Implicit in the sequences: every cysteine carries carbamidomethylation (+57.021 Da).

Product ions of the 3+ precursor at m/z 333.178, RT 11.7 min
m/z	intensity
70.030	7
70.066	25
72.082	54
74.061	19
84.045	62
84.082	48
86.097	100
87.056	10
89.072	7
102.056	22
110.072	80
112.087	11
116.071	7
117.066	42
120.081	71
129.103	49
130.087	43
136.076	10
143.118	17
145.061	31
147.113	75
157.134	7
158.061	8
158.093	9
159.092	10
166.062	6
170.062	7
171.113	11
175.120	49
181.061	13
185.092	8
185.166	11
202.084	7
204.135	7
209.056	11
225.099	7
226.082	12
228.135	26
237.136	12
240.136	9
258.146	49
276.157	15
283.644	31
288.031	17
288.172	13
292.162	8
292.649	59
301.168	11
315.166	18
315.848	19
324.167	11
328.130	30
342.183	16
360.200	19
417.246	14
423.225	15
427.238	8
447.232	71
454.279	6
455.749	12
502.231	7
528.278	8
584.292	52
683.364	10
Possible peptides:
1. SGGLVHSGGAR, probability 90%
2. SNLNEHRK, probability 5%
More than one peptide fits the precursor and some of the fragments.
Modifications: none
Molecular formula: C40H68N16O14
Calculated monoisotopic mass: 996.5101 Da
Matched intensity: 50%
Cleavages seen: 8 of 10
Residues whose order the peaks leave open: G8-A10
Identified fragments (first sequence):
y1	175.120
y4	360.200
y5	447.232
y6	584.292
y6^2	292.649
y7	683.364
y7^2	342.183
y9^2	427.238
y10^2	455.749
b2	145.061
b3	202.084
b4	315.166
y1-17	158.093
y6-18^2	283.644
a2	117.066
int GL-28	143.118
int GL	171.113
int HS	225.099
int GGL	228.135
int VH	237.136
int VHS	324.167
imm(V)	72.082
imm(L/I)	86.097
imm(H)	110.072
imm(R-17)	112.087

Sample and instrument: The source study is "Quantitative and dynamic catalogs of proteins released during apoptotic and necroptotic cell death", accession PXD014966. The origin of the sample is Homo sapiens. The sample: time: 7 h; method: label-free. The protease here was trypsin. Fragment ions were generated by HCD.